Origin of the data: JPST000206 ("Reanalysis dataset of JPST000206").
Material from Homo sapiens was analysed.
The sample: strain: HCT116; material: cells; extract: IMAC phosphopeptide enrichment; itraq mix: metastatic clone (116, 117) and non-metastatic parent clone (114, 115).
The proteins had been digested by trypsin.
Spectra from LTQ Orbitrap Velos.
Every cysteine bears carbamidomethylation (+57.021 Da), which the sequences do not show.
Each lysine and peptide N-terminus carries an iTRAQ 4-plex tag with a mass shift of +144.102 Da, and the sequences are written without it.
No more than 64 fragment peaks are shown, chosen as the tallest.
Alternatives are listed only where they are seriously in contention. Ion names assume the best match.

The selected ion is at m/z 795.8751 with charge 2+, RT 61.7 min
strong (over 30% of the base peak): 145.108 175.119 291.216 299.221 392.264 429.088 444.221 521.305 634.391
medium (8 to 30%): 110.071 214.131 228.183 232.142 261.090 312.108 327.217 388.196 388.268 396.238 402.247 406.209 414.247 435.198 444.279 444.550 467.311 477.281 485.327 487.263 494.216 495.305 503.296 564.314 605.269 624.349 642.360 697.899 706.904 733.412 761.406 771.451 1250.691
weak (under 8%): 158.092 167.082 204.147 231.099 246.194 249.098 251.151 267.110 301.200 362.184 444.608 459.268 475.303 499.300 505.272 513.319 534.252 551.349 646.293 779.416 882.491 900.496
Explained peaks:
291.216 y1 +K
392.264 y2 +T
521.305 y3 +E
634.391 y4 +L
771.451 y5 +H
900.496 y6 +E
312.108 b1 +S(ph)
503.296 y3-H2O
882.491 y6-H2O
327.217 b2-H3PO4
494.216 b3-H3PO4
110.071 Imm-H
Peptide: S(ph)LS(ph)VEHLETK (99%)
Calculated mass: 1589.7347 Da
Mass error: +0.6 ppm
Intensity explained: 34%
Bonds covered: 7 of 9
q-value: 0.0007
Species: Homo sapiens
Order not fixed by the main ion series: L2-V4